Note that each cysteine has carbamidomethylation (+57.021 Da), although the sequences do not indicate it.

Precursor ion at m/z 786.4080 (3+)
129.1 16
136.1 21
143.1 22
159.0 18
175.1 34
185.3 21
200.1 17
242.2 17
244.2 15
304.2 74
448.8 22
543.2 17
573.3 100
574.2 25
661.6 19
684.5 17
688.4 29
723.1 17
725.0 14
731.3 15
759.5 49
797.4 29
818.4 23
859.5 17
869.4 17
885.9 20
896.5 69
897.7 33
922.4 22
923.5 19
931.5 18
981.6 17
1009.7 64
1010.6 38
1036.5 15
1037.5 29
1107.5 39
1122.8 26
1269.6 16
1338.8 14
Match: LRDGLELVLLQANYADGPDER - 99%
Calculated monoisotopic mass: 2356.2023 Da; Mass error: -0.0 ppm; Share of listed intensity explained: 67%; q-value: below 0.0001; Source protein: Maltokinase (mak, A0R6D9); Position in protein: 33-53; Measured neutral mass: 2356.202 Da; Order not shown by the fragments: L1-E6, L10-Q11, G17-D19
Peak labels:
mz,ion
136.1,immonium Y
175.1,y1
242.2,a2
304.2,y2
448.8,b8^2
573.3,y5
574.2,y5+i
661.6,b12^2
684.5,b6
688.4,y6
731.3,y13^2
759.5,y7
797.4,b7
896.5,b8
922.4,y8
981.6,a9
1009.7,b9
1010.6,b9+i
1036.5,y9
1107.5,y10
1122.8,y20^2 or b10

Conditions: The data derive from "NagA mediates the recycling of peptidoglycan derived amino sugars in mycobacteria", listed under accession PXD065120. Species: Mycolicibacterium smegmatis. The sample: material: whole cells; medium: Middlebrook 7H9; time: mid-exponential phase (OD600 0.8); genotype: wild type. Proteolysis was carried out with trypsin. Data were collected on Orbitrap Fusion. Fragment masses are of low resolution, good to about 0.5 m/z.